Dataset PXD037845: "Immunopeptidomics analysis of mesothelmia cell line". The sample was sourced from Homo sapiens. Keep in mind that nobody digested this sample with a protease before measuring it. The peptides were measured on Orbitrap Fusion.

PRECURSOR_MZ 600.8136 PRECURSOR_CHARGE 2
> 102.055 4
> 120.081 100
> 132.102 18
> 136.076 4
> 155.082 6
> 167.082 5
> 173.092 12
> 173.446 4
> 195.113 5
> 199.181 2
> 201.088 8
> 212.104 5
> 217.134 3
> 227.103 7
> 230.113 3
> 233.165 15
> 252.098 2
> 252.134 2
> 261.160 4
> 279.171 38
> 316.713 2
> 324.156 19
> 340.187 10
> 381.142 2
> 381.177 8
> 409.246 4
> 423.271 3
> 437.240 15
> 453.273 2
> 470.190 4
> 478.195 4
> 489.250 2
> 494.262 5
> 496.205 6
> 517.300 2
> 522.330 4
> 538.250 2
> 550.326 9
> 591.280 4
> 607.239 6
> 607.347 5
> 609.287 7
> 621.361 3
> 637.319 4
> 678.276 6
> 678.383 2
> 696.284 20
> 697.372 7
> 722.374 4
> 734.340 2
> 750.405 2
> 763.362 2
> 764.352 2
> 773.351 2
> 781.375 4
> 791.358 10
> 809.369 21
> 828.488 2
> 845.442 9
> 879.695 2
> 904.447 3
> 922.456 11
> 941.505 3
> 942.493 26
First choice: AEDGPPELLFI, probability 99%
Calculated mass: 1199.6074 Da; Share of listed intensity explained: 66%; Bonds covered: 7 of 10; Order not shown by the fragments: A1-E2, D3-G4, P6-E7
Explained peaks:
> 102.055 4 = imm(E)
> 120.081 100 = imm(F)
> 132.102 18 = y1
> 136.076 4 = n/a
> 155.082 6 = internal-GP
> 167.082 5 = n/a
> 173.092 12 = a2
> 173.446 4 = n/a
> 195.113 5 = internal-PP
> 199.181 2 = n/a
> 201.088 8 = b2
> 212.104 5 = n/a
> 217.134 3 = n/a
> 227.103 7 = internal-PE
> 230.113 3 = n/a
> 233.165 15 = n/a
> 252.098 2 = n/a
> 252.134 2 = internal-GPP
> 261.160 4 = y2-H2O
> 279.171 38 = y2
> 316.713 2 = n/a
> 324.156 19 = internal-PPE
> 340.187 10 = internal-PEL
> 381.142 2 = n/a
> 381.177 8 = internal-GPPE
> 409.246 4 = n/a
> 423.271 3 = n/a
> 437.240 15 = internal-PPEL
> 453.273 2 = internal-PELL
> 470.190 4 = b5
> 478.195 4 = n/a
> 489.250 2 = n/a
> 494.262 5 = n/a
> 496.205 6 = n/a
> 517.300 2 = n/a
> 522.330 4 = n/a
> 538.250 2 = n/a
> 550.326 9 = internal-PPELL
> 591.280 4 = n/a
> 607.239 6 = n/a
> 607.347 5 = n/a
> 609.287 7 = n/a
> 621.361 3 = n/a
> 637.319 4 = n/a
> 678.276 6 = b7-H2O
> 678.383 2 = n/a
> 696.284 20 = b7
> 697.372 7 = n/a
> 722.374 4 = n/a
> 734.340 2 = n/a
> 750.405 2 = n/a
> 763.362 2 = n/a
> 764.352 2 = n/a
> 773.351 2 = n/a
> 781.375 4 = a8
> 791.358 10 = b8-H2O
> 809.369 21 = b8
> 828.488 2 = y7
> 845.442 9 = n/a
> 879.695 2 = n/a
> 904.447 3 = b9-H2O
> 922.456 11 = b9
> 941.505 3 = n/a
> 942.493 26 = n/a